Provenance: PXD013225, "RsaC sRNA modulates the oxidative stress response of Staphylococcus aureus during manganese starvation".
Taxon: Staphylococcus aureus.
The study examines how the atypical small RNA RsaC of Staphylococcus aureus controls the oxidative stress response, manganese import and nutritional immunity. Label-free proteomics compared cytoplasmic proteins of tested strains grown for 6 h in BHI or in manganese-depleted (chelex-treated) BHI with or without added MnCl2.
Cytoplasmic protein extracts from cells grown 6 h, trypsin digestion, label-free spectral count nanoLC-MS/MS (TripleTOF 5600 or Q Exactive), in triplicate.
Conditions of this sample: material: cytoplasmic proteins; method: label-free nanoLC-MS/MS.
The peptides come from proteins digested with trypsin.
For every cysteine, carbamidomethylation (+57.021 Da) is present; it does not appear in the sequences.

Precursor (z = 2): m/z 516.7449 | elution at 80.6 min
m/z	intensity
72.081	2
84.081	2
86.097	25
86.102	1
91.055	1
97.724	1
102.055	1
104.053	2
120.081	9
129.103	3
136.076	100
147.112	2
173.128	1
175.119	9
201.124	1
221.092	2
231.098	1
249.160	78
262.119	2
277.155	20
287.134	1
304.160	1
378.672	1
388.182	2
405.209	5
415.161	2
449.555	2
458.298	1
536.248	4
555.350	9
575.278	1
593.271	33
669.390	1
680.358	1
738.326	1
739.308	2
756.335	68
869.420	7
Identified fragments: 175.119 (y1), 304.160 (y2), 405.209 (y3), 536.248 (y4), 593.271 (y5), 756.335 (y6), 378.672 (y6++), 869.420 (y7), 277.155 (b2), 287.134 (y2-NH3), 388.182 (y3-NH3), 738.326 (y6-H2O), 739.308 (y6-NH3), 249.160 (a2), 221.092 (int YG), 231.098 (int TE), 86.097 (immonium L/I), 102.055 (immonium E), 104.053 (immonium M), 136.076 (immonium Y)
Peptide: YLYGMTER
Estimated probability: 99%
Lower-ranked matches: none in contention
Chemical formula: C46H69N11O14S
Theoretical neutral mass: 1031.4746 Da
Error: +0.6 ppm
Protein: Small ribosomal subunit protein uS4 (rpsD, P66562)
Protein positions: 59-66
Taxon: Staphylococcus aureus
Neutral mass: 1031.475 Da